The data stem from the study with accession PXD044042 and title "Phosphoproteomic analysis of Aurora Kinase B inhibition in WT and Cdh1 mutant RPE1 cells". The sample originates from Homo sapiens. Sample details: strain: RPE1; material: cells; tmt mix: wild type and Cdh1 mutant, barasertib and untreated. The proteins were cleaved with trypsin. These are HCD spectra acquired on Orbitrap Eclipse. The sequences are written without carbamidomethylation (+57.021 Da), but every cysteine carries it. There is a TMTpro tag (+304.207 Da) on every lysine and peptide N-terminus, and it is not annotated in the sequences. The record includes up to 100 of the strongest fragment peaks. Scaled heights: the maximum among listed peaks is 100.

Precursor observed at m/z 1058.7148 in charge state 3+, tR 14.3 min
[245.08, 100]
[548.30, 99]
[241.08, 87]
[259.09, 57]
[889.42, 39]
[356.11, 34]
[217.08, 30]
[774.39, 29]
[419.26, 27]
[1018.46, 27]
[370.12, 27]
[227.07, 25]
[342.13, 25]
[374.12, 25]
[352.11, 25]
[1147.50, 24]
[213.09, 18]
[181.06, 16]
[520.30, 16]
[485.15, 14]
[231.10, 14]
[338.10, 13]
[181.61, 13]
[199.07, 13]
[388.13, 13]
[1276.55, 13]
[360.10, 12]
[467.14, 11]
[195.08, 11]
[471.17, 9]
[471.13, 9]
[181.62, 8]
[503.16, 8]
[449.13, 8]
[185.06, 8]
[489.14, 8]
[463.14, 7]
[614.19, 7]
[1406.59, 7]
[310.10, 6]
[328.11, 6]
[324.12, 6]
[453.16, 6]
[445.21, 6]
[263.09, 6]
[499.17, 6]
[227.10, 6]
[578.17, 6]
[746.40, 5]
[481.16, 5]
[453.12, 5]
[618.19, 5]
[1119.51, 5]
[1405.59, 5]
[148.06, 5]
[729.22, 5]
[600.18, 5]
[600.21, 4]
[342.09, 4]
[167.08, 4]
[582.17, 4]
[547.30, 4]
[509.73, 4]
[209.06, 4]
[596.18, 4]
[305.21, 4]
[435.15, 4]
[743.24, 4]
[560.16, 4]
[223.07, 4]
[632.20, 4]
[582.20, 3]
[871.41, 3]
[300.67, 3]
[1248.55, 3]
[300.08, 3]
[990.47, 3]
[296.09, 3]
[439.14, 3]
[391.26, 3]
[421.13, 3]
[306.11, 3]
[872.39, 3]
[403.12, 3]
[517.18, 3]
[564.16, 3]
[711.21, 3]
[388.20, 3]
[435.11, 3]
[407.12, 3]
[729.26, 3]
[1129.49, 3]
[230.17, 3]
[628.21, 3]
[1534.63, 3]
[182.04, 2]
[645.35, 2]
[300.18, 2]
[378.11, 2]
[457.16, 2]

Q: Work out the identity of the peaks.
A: {"245.08": "y2-H2O", "548.30": "b2", "889.42": "b5", "356.11": "int(EDE-H2O)", "774.39": "b4", "419.26": "b1", "1018.46": "b6", "370.12": "int(EEE-H2O)", "342.13": "int(PED)", "374.12": "int(EDE)", "1147.50": "b7", "520.30": "a2", "388.13": "int(EEE)", "1276.55": "b8", "360.10": "y3-H2O", "471.17": "int(EPED)", "503.16": "int(EDEE)", "489.14": "y4-H2O", "1406.59": "b9 M+1", "324.12": "int(PED-H2O)", "263.09": "y2", "746.40": "a4", "618.19": "y5-H2O", "1119.51": "a7", "1405.59": "b9", "600.21": "int(PEDEE)", "305.21": "whole tag", "871.41": "b5-H2O", "1248.55": "a8", "990.47": "a6", "391.26": "a1", "872.39": "b5-NH3", "517.18": "int(EEEE)", "729.26": "int(PEDEEE)", "1129.49": "b7-H2O", "1534.63": "b10", "645.35": "b3", "378.11": "y3"}

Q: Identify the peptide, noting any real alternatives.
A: NEPEDEEEEEEEEDEDEEEEDED (very high, 99%)

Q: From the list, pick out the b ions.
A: b1, b2, b3, b4, b5, b6, b7, b8, b9 and b10.

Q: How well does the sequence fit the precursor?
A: The theoretical value, m/z 1058.7171, yields a relative error of -2.2 ppm.

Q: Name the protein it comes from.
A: High mobility group protein B2 (HMGB2, P26583), residues 185 to 207.